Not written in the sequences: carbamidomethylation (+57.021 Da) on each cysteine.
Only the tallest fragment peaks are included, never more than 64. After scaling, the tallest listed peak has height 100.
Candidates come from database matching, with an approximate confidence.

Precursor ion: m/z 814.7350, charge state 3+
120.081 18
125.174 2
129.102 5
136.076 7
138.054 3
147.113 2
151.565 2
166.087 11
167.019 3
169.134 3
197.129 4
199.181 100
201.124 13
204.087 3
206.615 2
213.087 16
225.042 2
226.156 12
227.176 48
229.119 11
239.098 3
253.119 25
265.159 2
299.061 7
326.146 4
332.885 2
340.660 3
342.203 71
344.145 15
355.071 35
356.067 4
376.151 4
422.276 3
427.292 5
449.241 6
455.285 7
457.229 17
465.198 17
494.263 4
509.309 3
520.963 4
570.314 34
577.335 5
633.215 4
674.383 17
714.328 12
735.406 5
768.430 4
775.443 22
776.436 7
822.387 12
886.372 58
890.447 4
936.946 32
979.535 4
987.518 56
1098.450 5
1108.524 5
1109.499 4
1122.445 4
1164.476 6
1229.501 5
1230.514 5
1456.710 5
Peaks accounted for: 166.09 (y1 +F); 253.12 (y2 +S); 449.24 (y4 +PV); 577.34 (y5 +K); 674.38 (y6 +P); 775.44 (y7 +T); 987.52 (y9 +PD); 494.26 (y9++); 936.95 (y17++); 1108.52 (y20++ +DLD); 227.18 (b2 +LL); 342.20 (b3 +D); 455.29 (b4 +L); 570.31 (b5 +D); 199.18 (a2); 427.29 (a4); 169.13 (PV-CO internal); 197.13 (PV internal); 201.12 (LD-CO internal); 213.09 (DP internal); 226.16 (PK internal); 229.12 (LD internal); 344.15 (DLD internal); 422.28 (PKPV internal); 457.23 (LDLD internal); 509.31 (PKPVS internal); 714.33 (PRPTM[+15.9949]D internal); 120.08 (Imm-F)
Interpretation: LLDLDPRPTM[+15.9949]DGDPDTPKPVSF, secure
Calculated monoisotopic mass: 2441.1784 Da
Backbone bonds with an ion: 11 of 21
Protein match: Cathelicidin antimicrobial peptide (CAMP, P49913)
Neutral mass: 2441.183 Da

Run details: The analysed material came from Homo sapiens. The spectra were recorded with HCD fragmentation.